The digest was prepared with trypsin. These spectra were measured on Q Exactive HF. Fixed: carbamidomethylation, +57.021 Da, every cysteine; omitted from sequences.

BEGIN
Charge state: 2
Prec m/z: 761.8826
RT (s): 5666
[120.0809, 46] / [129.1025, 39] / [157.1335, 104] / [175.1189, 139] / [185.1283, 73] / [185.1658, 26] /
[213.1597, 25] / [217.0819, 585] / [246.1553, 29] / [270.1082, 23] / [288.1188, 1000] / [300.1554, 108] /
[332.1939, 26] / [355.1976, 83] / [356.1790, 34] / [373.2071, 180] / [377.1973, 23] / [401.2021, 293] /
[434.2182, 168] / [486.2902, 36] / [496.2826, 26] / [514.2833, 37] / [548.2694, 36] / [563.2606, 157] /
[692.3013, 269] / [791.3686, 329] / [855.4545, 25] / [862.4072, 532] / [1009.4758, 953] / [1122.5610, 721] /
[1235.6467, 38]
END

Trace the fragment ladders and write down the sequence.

A precursor at m/z 761.8826 with charge 2+ means a neutral mass of 1521.751 Da.

y ladder as read from the C-terminus, with water plus a proton (19.018) as the base:
y1 175.1189: +156.1011 = R
y2 246.1553: +71.0364 = A
y3 377.1973: +131.0420 = M
y4 434.2182: +57.0209 = G
y5 563.2606: +129.0424 = E
y6 692.3013: +129.0407 = E
y7 791.3686: +99.0673 = V
y8 862.4072: +71.0386 = A
y9 1009.4758: +147.0686 = F
y10 1122.5610: +113.0852 = L/I
y11 1235.6467: +113.0857 = L/I
Whole peptide (MH+) minus the last y ion: 287.11 = maybe T + W; order not shown

With a proton (1.007) as the starting point, the b ladder from the N-terminus reads:
b2 217.0819: +216.0746 = maybe D + T, or E + S; order not shown
b3 288.1188: +71.0369 = A
b4 401.2021: +113.0833 = L/I
b5 514.2833: +113.0812 = L/I

Partial sequence: <gap 216.0746>ALLFAVEEGMAR. Any L could be I.

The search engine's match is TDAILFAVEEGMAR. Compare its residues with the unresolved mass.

216.0746 Da is TD, whose residues add up to 216.075.
Peptide mass: 1521.750 Da (calculated).

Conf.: 99%
Explained peaks: 120.0809 -> imm(F) | 157.1335 -> internal AI-CO | 175.1189 -> y1 | 185.1283 -> internal AI | 217.0819 -> b2 | 246.1553 -> y2 | 270.1082 -> b3-H2O | 288.1188 -> b3 | 300.1554 -> internal DAI | 332.1939 -> internal LFA | 373.2071 -> a4 | 377.1973 -> y3 | 401.2021 -> b4 | 434.2182 -> y4 | 486.2902 -> a5 | 514.2833 -> b5 | 563.2606 -> y5 | 692.3013 -> y6 | 791.3686 -> y7 | 862.4072 -> y8 | 1009.4758 -> y9 | 1122.5610 -> y10 | 1235.6467 -> y11